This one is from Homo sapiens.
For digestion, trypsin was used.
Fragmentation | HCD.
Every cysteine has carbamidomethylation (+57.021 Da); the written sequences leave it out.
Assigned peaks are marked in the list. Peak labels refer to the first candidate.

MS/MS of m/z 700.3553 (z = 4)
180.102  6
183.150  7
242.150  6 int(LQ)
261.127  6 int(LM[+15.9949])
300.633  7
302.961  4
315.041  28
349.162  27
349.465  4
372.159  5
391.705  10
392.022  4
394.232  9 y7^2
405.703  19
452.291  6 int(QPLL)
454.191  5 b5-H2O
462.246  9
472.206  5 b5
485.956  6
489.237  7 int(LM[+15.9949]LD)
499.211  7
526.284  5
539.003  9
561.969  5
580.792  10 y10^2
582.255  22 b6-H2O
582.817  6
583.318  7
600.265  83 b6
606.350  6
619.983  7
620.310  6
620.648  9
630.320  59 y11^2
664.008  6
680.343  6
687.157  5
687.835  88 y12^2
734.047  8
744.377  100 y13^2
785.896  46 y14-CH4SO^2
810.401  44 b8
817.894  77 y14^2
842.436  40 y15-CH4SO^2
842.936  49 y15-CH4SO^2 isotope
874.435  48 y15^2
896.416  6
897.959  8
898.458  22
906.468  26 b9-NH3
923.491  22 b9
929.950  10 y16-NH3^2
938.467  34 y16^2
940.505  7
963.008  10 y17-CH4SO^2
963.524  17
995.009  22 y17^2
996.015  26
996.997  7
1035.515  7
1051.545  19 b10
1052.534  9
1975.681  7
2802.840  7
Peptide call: TPDSAQPLLQLM[+15.9949]LDVEEDRLASQGR (0.70) or PTDSAQPLLQLM[+15.9949]LDVEEDRLASQGR (0.20)